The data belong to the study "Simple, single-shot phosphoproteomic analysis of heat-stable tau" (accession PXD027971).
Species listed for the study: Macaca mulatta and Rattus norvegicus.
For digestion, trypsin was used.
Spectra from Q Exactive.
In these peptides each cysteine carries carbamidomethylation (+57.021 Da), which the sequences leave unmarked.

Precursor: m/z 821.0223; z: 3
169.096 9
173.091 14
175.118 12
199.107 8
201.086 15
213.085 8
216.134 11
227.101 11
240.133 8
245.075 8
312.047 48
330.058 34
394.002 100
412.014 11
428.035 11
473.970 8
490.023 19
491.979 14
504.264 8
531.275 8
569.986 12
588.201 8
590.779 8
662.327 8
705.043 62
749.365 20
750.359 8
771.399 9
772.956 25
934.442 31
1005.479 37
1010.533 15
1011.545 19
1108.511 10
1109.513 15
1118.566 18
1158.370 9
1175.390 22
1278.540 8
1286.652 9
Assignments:
mz,ion
504.264,y4+
662.327,y6+ +SA
749.365,y7+ +S
934.442,y9+ +NA
1005.479,y10+ +A
1118.566,y11+ +L
1286.652,y13+ +PA
201.086,b2+ +AE
1175.390,b10+
1158.370,b10-NH3+
173.091,a2+
Candidate: AEEDEDEENNPALANASSALEDK (confidence 0.90)
Calculated mass: 2460.0412 Da | Precursor mass error: +1.6 ppm | Matched intensity: 27% | Bonds covered: 8 of 22 | Order not shown by the fragments: A1-E2, E3-N10, P11-A12, N15-A16, S18-A19, L20-K23